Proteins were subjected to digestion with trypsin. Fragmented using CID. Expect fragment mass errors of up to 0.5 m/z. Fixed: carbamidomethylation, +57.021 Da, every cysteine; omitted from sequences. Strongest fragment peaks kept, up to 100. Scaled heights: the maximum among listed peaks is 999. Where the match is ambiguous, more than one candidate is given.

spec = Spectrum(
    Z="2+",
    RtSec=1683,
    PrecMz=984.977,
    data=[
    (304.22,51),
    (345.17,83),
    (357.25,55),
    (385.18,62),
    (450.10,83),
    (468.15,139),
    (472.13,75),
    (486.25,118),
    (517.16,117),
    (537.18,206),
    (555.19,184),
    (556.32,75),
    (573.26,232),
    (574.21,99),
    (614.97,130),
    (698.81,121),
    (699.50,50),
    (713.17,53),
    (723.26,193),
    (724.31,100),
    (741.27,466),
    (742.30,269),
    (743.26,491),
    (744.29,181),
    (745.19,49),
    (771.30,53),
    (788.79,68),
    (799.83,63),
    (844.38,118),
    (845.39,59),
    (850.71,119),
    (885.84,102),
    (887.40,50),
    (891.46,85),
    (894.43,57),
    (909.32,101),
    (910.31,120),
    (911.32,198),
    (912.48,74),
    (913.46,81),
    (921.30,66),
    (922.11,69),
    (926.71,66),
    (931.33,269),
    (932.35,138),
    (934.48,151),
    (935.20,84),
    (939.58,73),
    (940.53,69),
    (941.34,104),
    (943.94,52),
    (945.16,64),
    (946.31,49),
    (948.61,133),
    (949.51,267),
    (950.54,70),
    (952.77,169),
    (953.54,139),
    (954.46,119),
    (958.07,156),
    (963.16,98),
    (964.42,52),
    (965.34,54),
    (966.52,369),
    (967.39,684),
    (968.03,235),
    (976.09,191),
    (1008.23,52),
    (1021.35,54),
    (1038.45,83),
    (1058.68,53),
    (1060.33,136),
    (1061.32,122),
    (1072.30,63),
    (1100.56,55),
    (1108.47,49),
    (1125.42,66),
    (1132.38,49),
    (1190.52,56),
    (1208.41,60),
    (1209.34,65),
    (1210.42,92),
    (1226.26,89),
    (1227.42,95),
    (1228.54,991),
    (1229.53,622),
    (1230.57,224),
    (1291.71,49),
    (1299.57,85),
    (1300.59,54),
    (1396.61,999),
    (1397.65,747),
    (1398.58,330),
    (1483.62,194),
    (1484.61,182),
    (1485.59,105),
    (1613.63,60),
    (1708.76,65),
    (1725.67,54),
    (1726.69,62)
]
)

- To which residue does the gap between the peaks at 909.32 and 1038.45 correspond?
  The distance between the peaks is 129.13, which fits the residue mass of glutamate (E), 129.04.

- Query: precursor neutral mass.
  First m/z − 1.00728, then × 2: 1967.939 Da.

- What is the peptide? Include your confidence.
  {"TPASESPAPAESTPETATPK": "99%"}

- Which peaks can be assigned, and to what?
  y3 at 345.17, y5 at 517.16, y7 at 743.26, y8 at 844.38, y9 at 931.33, y10 at 1060.33, y12 at 1228.54, y12++ at 614.97, y13 at 1299.57, y14 at 1396.61, y14++ at 698.81, y15 at 1483.62, y18++ at 885.84, y19++ at 934.48, b4 at 357.25, b5 at 486.25, b6 at 573.26, b8 at 741.27, b10 at 909.32, b11 at 1038.45, b12 at 1125.42, b18 at 1725.67, y9-H2O at 913.46, b5-H2O at 468.15, b6-H2O at 555.19, b8-H2O at 723.26, b11-NH3 at 1021.35, b13-H2O at 1208.41, precursor-H2O++ at 976.09, b6-H2O iso1 at 556.32, b6 iso1 at 574.21, b8-H2O iso1 at 724.31, y7 iso1 at 744.29, y8 iso1 at 845.39, y9 iso1 at 932.35, y12 iso1 at 1229.53, y13 iso1 at 1300.59, y14 iso1 at 1397.65, y15 iso1 at 1484.61, b18 iso1 at 1726.69